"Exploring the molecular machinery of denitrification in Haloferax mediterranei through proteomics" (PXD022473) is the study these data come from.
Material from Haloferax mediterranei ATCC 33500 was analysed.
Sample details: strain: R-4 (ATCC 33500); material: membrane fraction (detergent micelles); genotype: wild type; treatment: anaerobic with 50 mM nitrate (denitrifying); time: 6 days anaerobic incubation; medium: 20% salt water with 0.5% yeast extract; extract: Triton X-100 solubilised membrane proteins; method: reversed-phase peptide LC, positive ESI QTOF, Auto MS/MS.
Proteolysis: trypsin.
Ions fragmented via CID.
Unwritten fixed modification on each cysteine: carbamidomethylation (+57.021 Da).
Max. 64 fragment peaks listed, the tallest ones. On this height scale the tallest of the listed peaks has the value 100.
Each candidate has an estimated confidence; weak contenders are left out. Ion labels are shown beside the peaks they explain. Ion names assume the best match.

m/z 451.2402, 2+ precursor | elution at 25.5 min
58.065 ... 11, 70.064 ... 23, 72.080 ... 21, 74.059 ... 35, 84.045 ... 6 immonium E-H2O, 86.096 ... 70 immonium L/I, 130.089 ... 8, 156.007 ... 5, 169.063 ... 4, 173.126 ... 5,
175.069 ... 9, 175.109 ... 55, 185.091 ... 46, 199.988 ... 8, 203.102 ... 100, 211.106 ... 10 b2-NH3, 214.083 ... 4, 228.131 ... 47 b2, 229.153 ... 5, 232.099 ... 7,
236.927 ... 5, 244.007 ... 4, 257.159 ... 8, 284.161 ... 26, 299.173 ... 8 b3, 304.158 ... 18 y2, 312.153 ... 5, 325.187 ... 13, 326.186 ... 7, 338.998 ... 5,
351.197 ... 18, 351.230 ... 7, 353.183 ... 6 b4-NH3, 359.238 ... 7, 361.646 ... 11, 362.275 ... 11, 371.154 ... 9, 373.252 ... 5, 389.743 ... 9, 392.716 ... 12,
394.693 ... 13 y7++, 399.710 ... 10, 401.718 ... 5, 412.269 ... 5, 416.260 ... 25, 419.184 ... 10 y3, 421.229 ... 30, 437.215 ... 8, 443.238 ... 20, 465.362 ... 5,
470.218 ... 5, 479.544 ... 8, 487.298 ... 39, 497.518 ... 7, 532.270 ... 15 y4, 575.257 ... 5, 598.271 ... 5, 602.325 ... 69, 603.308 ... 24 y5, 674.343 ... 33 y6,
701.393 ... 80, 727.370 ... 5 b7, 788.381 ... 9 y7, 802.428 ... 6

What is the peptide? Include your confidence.
INAALDER, near certain, 99%

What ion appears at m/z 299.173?
You are looking at b3 at m/z 299.173, which corresponds to the first 3 residues (INA), charge 1+.

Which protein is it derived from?
RecJ like exonuclease (HFX_1016, I3R3C4), residues 210 to 217.

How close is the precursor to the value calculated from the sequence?
Against the calculated m/z of 451.2405, the error is -0.7 ppm.